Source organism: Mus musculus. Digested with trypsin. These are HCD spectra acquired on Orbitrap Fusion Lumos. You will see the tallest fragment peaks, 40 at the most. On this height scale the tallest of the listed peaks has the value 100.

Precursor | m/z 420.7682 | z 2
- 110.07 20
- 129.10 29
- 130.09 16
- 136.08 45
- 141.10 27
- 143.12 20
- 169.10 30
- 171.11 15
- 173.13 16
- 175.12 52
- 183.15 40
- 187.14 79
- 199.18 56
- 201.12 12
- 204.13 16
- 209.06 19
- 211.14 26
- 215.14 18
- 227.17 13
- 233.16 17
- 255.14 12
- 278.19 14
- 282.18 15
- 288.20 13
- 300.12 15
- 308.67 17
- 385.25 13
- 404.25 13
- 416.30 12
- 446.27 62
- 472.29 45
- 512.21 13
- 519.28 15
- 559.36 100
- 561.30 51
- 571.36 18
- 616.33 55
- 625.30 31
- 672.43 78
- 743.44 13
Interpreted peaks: 141.10 -> a2, 169.10 -> b2, 175.12 -> y1, 282.18 -> b3, 385.25 -> y7++, 446.27 -> y4, 559.36 -> y5, 672.43 -> y6
Proposed peptides:
* APIIAVTR (prob. 99%)
Calculated monoisotopic mass: 839.5229 Da
Precursor error: -1.2 ppm
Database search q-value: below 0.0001
Source protein: Pyruvate kinase PKM (Pkm, P52480)
Precursor neutral mass: 839.522 Da
Residues whose order the peaks leave open: A5-T7